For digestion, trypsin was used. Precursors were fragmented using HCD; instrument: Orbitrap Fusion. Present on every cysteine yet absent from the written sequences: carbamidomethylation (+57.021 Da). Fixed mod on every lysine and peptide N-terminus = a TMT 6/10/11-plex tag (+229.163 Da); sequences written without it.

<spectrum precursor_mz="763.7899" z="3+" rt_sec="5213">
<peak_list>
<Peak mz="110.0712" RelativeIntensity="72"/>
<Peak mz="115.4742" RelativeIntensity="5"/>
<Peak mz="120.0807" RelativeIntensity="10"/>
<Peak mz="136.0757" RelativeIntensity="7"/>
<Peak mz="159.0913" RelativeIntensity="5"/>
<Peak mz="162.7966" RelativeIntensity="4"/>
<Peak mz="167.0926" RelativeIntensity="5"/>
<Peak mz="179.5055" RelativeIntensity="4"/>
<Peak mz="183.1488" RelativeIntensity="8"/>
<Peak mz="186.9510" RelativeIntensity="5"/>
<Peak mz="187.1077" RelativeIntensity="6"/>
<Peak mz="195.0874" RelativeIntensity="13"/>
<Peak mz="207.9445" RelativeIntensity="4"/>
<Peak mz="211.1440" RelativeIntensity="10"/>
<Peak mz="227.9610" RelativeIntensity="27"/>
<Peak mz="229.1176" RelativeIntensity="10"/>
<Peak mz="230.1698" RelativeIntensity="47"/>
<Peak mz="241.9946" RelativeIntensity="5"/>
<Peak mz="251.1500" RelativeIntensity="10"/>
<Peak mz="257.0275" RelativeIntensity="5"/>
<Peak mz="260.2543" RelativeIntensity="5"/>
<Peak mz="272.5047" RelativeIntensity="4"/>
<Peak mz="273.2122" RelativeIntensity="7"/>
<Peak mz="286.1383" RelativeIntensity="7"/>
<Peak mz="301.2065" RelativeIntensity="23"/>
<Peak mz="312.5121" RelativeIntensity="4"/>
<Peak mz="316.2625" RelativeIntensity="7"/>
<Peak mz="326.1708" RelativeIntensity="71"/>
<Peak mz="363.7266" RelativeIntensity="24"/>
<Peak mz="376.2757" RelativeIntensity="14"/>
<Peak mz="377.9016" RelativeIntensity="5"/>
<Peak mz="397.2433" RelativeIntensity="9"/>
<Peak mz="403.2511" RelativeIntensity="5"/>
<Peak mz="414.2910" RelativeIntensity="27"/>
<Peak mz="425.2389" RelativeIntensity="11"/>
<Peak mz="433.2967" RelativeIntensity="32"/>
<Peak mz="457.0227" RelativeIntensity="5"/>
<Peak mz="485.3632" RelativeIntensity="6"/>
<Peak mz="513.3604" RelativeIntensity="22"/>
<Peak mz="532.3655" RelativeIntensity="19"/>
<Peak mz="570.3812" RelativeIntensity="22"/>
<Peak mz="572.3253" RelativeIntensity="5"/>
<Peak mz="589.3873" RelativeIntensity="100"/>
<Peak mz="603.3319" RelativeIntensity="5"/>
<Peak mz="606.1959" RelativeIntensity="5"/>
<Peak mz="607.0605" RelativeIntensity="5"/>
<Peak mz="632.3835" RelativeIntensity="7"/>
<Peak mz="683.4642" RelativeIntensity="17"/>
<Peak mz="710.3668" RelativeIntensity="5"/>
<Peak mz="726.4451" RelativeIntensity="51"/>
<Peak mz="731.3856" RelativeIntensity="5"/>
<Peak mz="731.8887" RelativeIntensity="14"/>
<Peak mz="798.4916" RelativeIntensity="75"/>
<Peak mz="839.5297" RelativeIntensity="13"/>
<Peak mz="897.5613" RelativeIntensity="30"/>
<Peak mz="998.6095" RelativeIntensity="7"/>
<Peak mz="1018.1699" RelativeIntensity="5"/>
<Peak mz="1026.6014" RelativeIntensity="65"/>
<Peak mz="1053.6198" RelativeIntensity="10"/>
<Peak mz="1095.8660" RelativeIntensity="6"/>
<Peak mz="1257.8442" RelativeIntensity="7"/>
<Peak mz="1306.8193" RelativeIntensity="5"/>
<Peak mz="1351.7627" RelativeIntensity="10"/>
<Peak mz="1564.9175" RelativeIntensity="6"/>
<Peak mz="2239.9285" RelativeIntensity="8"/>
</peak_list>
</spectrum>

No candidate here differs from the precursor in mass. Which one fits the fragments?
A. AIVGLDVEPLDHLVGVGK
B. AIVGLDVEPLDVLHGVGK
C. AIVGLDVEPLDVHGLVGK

B
Tally of matched b and y ions: 15 for A, 18 for B and 15 for C.

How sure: high
Ions assigned: 110.07: imm. H, 167.09: int(HG-CO), 183.15: int(PL-CO), 195.09: int(HG), 211.14: int(PL), 229.12: int(LD), 230.17: tag ion, 251.15: int(LH), 273.21: a1, 286.14: int(GLD), 301.21: b1, 326.17: int(VEP), 363.73: y5++, 376.28: y1, 414.29: b2, 425.24: int(PLDV), 433.30: y2, 485.36: a3, 513.36: b3, 532.37: y3, 570.38: b4, 589.39: y4, 632.38: y10++, 683.46: b5, 726.45: y5, 798.49: b6, 839.53: y6, 897.56: b7, 998.61: a8, 1026.60: b8, 1053.62: y8, 1351.76: b11